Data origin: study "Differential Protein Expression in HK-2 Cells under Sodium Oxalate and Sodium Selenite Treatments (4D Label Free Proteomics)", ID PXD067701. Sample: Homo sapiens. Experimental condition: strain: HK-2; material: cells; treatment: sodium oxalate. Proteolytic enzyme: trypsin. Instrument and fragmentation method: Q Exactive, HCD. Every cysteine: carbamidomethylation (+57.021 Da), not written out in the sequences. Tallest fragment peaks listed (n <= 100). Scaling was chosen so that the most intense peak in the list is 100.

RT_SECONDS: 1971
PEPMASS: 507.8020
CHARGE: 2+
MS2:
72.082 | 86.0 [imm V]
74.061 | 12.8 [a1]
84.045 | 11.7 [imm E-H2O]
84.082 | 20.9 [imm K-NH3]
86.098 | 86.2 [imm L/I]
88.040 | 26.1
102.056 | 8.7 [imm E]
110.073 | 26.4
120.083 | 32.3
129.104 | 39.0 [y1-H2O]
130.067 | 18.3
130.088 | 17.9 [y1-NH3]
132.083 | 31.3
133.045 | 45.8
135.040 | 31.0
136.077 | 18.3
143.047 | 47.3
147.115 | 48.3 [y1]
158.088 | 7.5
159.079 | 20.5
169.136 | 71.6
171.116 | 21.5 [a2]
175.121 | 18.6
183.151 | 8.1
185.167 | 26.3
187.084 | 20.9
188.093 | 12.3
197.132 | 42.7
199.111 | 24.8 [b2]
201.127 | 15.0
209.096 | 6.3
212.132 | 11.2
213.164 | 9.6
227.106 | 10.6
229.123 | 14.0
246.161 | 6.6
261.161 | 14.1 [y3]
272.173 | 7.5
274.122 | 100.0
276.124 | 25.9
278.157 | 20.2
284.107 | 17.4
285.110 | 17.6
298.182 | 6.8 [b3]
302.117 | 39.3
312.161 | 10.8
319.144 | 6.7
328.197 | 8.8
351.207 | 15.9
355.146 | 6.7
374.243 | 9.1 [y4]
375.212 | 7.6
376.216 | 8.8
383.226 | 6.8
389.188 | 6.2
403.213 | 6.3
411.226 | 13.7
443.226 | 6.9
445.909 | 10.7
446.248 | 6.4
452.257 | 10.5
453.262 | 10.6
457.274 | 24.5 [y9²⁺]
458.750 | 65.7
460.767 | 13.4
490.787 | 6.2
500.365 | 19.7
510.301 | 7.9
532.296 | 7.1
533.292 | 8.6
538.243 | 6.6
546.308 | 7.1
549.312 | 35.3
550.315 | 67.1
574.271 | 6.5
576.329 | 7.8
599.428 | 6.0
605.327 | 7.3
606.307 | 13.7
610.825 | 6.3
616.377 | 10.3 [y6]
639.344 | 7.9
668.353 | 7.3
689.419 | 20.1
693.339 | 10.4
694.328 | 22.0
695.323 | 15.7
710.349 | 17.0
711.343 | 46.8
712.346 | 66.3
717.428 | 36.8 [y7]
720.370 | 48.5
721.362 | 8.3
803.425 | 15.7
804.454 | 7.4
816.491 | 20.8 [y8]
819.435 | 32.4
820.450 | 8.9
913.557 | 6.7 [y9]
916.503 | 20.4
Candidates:
1. TPVTLELGGK | highly likely
Elemental formula: C45H79N11O15
Calculated mass: 1013.5757 Da
Error: +13.5 ppm
Intensity explained: 24%
Bonds covered: 7 of 9
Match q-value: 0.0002
Precursor neutral mass: 1013.589 Da